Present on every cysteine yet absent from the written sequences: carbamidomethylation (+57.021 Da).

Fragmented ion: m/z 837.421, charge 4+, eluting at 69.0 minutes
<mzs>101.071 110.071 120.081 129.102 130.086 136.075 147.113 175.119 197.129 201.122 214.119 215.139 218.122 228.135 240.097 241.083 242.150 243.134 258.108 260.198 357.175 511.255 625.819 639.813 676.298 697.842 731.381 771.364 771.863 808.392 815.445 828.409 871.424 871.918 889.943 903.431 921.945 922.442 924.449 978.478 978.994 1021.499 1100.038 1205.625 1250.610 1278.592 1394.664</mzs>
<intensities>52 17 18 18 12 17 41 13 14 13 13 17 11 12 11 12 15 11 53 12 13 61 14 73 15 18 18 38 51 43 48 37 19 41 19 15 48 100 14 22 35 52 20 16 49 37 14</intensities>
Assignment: SPQGPGGGGINVQEILTSIM[Oxidation]GSPNSHPSEELLK
Conf.: high
PTMs: oxidation on M20
Elemental formula: C142H232N40O51S
Bonds covered: 13 of 32
Protein: Serine/threonine-protein phosphatase 1 regulatory subunit 10 (Ppp1r10, Q80W00)
Observed mass: 3345.655 Da
Order taken from the database: S1-I10, Q13-E14, S18-I19, G21-S22, P23-H26, P27-L31
Matched peaks: 101.071 imm Q; 110.071 imm H; 129.102 y1-H2O; 130.086 y1-NH3; 147.113 y1; 197.129 internal LT-H2O; 201.122 internal SI; 214.119 internal NV; 215.139 internal LT; 240.097 internal QE-H2O; 243.134 internal EI; 258.108 internal QE; 260.198 y2; 357.175 internal VQE; 625.819 y11²⁺; 697.842 y13²⁺; 771.364 y14²⁺; 771.863 y14²⁺ isotope; 808.392 b10; 815.445 y7; 871.424 y16²⁺; 889.943 y17-CH4SO²⁺; 921.945 y17²⁺; 922.442 b11; 978.478 y18²⁺; 1021.499 b12; 1250.610 y11; 1278.592 b14; 1394.664 y13

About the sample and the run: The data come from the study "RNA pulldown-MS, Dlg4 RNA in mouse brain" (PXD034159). Taxonomy: Mus musculus. The digestion used trypsin. Analysis was carried out on Q Exactive HF.